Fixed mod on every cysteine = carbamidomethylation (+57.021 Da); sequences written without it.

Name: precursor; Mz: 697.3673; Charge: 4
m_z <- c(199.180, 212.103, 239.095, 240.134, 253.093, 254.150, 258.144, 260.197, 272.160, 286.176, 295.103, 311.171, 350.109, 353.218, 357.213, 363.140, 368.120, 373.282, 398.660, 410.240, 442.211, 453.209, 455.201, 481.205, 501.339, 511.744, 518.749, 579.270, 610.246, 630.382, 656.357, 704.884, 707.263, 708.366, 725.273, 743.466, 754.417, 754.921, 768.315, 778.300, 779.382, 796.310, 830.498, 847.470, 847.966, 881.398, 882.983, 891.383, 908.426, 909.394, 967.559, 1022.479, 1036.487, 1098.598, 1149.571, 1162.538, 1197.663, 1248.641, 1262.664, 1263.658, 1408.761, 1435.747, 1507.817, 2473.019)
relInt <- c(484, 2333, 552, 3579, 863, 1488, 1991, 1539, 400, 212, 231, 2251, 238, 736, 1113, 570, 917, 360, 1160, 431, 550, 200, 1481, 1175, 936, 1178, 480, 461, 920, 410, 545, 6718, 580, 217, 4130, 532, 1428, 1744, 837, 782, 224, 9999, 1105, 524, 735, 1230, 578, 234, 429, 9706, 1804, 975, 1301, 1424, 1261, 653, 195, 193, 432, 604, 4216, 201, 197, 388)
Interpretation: HDDIEDAIIASVVPNVMHSLEGAIIK - 0.99
Mods: none
Chemical formula: C122H200N32O40S
Error: +2.9 ppm
Cleavages seen: 21 of 25
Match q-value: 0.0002
Protein match: Type III pantothenate kinase (coaX, C7G5P8)
Position in protein: 54-79
Residues whose order the peaks leave open: H1-D2, S11-V12, G22-A23, I25-K26
Fragment ions: int PN (212.10), int ASV-H2O (240.13), b2 (253.09), int IAS-H2O (254.15), int ASV (258.14), y2 (260.20), int IAS (272.16), int SVV (286.18), int VPN (311.17), b3-H2O (350.11), int ASVV (357.21), b6 2+ (363.14), b3 (368.12), y3 (373.28), b7 2+ (398.66), int VVPN (410.24), int PNVM (442.21), a4 (453.21), b8 2+ (455.20), b4 (481.21), y5 (501.34), b9 2+ (511.74), int PNVMH (579.27), b5 (610.25), y6 (630.38), y12 2+ (656.36), y13 2+ (704.88), b6-H2O (707.26), b6 (725.27), y7 (743.47), y14 2+ (754.42), y14 2+ M+1 (754.92), a7 (768.32), b7-H2O (778.30), b7 (796.31), y8 (830.50), y16 2+ (847.47), y16 2+ M+1 (847.97), a8 (881.40), y17 2+ (882.98), b8-H2O (891.38), b8 (909.39), y9 (967.56), b9 (1022.48), y10 (1098.60), b11-H2O (1162.54), y11 (1197.66), y13 (1408.76), y14 (1507.82)

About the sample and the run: Sample origin: Roseburia intestinalis L1-82. Recorded for this sample: strain: L1-82; genome: PRJNA30005; medium: YCFA with 0.5% acetylated galactoglucomannan; time: mid-exponential phase. The sample was digested using trypsin. Mass spectrometer Q Exactive, fragmentation HCD.